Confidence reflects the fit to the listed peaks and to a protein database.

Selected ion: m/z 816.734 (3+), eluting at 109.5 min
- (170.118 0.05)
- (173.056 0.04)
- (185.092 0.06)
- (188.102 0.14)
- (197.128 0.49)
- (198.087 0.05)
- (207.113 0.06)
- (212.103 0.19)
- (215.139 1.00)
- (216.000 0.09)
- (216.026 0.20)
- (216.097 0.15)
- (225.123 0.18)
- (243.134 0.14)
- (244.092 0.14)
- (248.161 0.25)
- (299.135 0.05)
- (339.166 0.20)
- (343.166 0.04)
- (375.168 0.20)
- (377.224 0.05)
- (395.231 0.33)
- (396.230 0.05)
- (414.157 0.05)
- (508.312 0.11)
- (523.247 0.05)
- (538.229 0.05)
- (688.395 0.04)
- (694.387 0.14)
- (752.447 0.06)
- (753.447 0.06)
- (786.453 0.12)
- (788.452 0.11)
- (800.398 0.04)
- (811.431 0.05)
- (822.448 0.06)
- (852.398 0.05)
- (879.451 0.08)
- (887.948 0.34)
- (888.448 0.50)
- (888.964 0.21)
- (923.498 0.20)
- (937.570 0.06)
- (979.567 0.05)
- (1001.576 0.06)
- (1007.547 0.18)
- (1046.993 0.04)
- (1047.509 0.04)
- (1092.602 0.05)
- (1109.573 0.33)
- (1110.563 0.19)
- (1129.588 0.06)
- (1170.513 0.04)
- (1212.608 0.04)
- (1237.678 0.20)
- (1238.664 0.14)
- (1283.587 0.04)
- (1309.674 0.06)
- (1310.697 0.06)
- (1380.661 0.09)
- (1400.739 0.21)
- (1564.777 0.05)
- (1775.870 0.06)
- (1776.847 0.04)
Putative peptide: EINTTDPNYYKWTQWIFTK, 99%
Modifications: none; Molecular formula: C116H162N26O33; Matched intensity: 60%; Backbone bonds with an ion: 11 of 18; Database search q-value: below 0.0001; Protein: Leucine--tRNA ligase (leuS, Q8DS85); Protein positions: 124-142; Organism: Streptococcus mutans
Ion assignments: int NT-CO (188.10), int NT-H2O (198.09), int PN (212.10), a2 (215.14), int NT (216.10), b2-H2O (225.12), b2 (243.13), y2 (248.16), b3-H2O (339.17), int PNY (375.17), y3-H2O (377.22), y3 (395.23), y4 (508.31), int PNYY (538.23), y5 (694.39), y6 (822.45), int PNYYKW (852.40), y13-NH3++ (879.45), y13++ (887.95), y13++ iso1 (888.45), y7 (923.50), y8 (1109.57), y9 (1237.68), y10 (1400.74)

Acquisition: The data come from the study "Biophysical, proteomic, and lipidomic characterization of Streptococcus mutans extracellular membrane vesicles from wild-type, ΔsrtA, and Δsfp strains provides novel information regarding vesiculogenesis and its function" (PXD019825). Sample source (organism): Streptococcus mutans serotype C. Protein digestion was performed with trypsin. Run on Q Exactive HF.